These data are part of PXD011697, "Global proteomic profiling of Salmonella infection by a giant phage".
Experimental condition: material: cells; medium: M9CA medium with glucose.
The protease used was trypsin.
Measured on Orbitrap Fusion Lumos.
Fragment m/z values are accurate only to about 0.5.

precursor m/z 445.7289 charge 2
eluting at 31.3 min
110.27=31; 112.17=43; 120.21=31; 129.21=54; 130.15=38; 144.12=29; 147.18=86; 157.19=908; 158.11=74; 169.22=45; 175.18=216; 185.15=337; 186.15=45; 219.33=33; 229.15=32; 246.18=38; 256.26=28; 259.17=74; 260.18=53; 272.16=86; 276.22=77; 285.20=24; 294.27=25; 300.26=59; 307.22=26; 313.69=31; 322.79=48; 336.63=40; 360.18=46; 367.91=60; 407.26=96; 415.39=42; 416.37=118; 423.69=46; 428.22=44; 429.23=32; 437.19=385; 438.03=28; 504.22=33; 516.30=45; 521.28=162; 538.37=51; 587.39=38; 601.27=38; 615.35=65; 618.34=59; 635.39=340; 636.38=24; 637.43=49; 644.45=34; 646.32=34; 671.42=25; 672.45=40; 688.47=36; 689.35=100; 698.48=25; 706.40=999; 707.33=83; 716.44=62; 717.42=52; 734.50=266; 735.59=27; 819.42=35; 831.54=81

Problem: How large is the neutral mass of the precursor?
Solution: 889.443 Da [(m/z − 1.00728) × 2].

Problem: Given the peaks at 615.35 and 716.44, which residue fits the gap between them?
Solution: Observed 101.09, residue mass 101.05, matched to threonine (T).

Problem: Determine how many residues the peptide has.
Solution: Number of residues: 8.

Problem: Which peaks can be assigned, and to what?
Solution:
m/z 175.18: y1 +R
m/z 276.22: y2 +T
m/z 407.26: y3 +M
m/z 521.28: y4 +N
m/z 635.39: y5 +N
m/z 706.40: y6 +A
m/z 819.42: y7 +L
m/z 185.15: b2 +AL
m/z 256.26: b3 +A
m/z 615.35: b6 +NNM
m/z 716.44: b7 +T
m/z 259.17: y2-NH3
m/z 618.34: y5-NH3
m/z 689.35: y6-NH3
m/z 698.48: b7-H2O
m/z 157.19: a2
m/z 587.39: a6
m/z 437.19: p-H2O^2
m/z 636.38: y5 13C
m/z 707.33: y6 13C

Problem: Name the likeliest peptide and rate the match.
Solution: ALANNMTR
Assignment confidence: 99%

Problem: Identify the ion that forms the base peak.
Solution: For m/z 706.40, the assignment is y6: the last 6 residues (ANNMTR), charge 1+.

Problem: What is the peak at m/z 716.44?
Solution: The peak at m/z 716.44 belongs to b7, i.e. the first 7 residues (ALANNMT), charge 1+.

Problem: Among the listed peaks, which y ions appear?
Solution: y1, y2, y3, y4, y5, y6 and y7.